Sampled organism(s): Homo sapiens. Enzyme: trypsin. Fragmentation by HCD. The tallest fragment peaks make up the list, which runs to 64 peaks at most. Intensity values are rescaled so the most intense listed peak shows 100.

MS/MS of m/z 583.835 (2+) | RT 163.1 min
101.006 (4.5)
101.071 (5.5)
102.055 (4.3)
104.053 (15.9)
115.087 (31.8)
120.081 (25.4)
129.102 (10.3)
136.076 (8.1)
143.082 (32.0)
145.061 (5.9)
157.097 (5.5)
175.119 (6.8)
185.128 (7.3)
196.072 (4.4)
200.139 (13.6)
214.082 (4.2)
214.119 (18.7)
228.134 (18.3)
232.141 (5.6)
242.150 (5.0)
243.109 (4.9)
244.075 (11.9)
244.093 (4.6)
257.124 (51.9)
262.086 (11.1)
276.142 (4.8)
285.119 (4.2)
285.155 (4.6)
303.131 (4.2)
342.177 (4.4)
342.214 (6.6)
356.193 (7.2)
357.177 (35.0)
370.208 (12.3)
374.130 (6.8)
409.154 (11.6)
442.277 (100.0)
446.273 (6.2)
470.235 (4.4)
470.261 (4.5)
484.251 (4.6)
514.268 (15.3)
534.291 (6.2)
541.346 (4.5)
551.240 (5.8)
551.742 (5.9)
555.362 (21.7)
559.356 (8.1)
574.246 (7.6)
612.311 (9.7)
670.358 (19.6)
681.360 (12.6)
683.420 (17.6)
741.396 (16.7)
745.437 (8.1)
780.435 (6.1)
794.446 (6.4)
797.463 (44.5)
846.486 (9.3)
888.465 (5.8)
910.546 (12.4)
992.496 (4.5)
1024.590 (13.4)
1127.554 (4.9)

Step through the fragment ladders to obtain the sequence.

For the precursor at m/z 583.835 in charge state 2+, the neutral mass is 1165.655 Da.

y ladder, starting at 19.018 for water plus a proton, read from the C-terminus:
y1 175.119: +156.101 = R
y2 232.141: +57.022 = G
y4 442.277: +210.136 = a gap that may be L/I + P (this step gives no order)
y5 555.362: +113.085 = L/I
y6 683.420: +128.058 = Q
y7 797.463: +114.043 = N
y8 910.546: +113.083 = L/I
y9 1024.590: +114.044 = N
Subtracting the last y ion from MH+: 142.07 = maybe A + A

b-ion ladder, read starting at the N-terminus, from a single proton (1.007):
b 143.082: +142.075 = maybe A + A
b 257.124: +114.042 = N
b 370.208: +113.084 = L/I
b 484.251: +114.043 = N
b 612.311: +128.060 = Q

Together the steps give [142.075 Da]NLNQL[210.136 Da]GR, with each open stretch written as its mass. Read L as L or I.

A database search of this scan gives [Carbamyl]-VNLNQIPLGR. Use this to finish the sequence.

142.075: [Carbamyl]-V, 142.074 by calculation
210.136: PL, 210.137 by calculation
The whole peptide comes to 1165.657 Da, against 1165.655 measured.

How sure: 99%
Assigned peaks: imm Q (101.071), a1 (115.087), b1 (143.082), y1 (175.119), int. NL-CO (200.139), int. NL (228.134), y2 (232.141), int. QI (242.150), int. NQ (243.109), b2 (257.124), int. NLN (342.177), y6²⁺ (342.214), int. LNQ (356.193), b3 (370.208), y4 (442.277), int. NLNQ (470.235), b4 (484.251), y5 (555.362), b5 (612.311), y6 (683.420), y7-NH3 (780.435), y7 (797.463), y8 (910.546), y9 (1024.590)